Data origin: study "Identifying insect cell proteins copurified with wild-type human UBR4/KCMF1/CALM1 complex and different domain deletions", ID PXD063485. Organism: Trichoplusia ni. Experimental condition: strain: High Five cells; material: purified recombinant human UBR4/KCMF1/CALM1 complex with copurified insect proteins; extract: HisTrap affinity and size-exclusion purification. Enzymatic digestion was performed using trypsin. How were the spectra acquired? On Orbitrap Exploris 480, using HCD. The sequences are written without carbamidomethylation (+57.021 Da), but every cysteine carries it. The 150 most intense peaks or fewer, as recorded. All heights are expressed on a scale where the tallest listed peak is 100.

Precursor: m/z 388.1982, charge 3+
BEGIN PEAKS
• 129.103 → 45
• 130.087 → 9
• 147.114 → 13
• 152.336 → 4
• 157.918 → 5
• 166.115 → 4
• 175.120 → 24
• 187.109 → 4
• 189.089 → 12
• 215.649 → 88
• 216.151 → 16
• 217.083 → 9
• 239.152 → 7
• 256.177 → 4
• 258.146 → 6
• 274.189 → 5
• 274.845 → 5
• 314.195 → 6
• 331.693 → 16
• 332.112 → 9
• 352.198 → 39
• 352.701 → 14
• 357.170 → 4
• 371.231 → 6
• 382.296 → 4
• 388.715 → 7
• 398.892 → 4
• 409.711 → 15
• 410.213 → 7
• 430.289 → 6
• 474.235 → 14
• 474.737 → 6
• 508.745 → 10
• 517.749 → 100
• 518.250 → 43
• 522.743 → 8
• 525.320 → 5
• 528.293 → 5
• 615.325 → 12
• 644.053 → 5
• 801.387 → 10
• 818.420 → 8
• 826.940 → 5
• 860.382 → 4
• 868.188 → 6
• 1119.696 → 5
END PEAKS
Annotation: y9++ at 517.749; y3++ at 215.649; y9++ iso1 at 518.250; y6++ at 352.198; y1 at 175.120; y3++ iso1 at 216.151; y7++ at 409.711; y8++ at 474.235; y6++ iso1 at 352.701; y5-NH3 at 615.325; int(SE-CO) at 189.089; y9-H2O++ at 508.745; y7-NH3 at 801.387; int(SE) at 217.083; int(SED) at 332.112; y7 at 818.420; y7++ iso1 at 410.213; y3 at 430.289; y2-NH3 at 314.195; y8++ iso1 at 474.737; y4-NH3 at 528.293; y2++ at 166.115; int(VR) at 256.177
Possible peptides:
- KSEDASDVRR | 99%
Molecular formula: C45H79N17O19
Calculated monoisotopic mass: 1161.5738 Da
Mass error: -0.9 ppm
Intensity explained: 71%
Backbone bonds with an ion: 7 of 9
Protein: Protein lingerer-like (LOC113503108, A0A7E5WKS7)
Residues: 56-65
Precursor neutral mass: 1161.573 Da
Residues whose order the peaks leave open: A5-D7